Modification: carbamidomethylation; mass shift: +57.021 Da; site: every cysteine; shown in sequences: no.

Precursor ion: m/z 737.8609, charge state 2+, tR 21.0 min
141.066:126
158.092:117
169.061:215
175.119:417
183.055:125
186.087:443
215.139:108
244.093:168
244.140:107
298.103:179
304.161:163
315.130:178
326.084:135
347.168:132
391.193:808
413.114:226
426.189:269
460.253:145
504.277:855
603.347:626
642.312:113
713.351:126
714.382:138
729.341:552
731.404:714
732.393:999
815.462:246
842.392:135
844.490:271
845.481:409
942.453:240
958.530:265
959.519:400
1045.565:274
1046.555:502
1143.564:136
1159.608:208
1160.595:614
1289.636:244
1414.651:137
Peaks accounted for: 175.119 is y1 +R, 304.161 is y2 +E, 391.193 is y3 +S, 504.277 is y4 +L, 603.347 is y5 +V, 731.404 is y6 +Q, 844.490 is y7 +I, 959.519 is y8 +N(deam), 1046.555 is y9 +S, 1160.595 is y10 +N, 1289.636 is y11 +E, 186.087 is b2 +AN, 315.130 is b3 +E, 714.382 is y6-NH3, 1143.564 is y10-NH3, 169.061 is b2-NH3, 298.103 is b3-NH3, 158.092 is a2, 729.341 is p-NH3^2+, 244.093 is internal-NE
Proposed peptide: ANENSN(deam)IQVLSER
ID confidence: likely
Alternatives: ANEN(deam)SNIQVLSER (unlikely); ANENSNIQ(deam)VLSER (unlikely)
These differ only in where the modification sits.
Protein: Pre-mRNA 3'-end-processing factor FIP1 (FIP1L1, Q6UN15); Taxon: Homo sapiens; Observed mass: 1473.707 Da

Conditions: Taxon: Homo sapiens. Experimental condition: run type: fraction series; strain: Jurkat; material: cell lysate; extract: ubiquitinated peptides (COFRADIC enrichment); method: Q Exactive. Protein digestion was performed with trypsin. Fragmentation was done with HCD.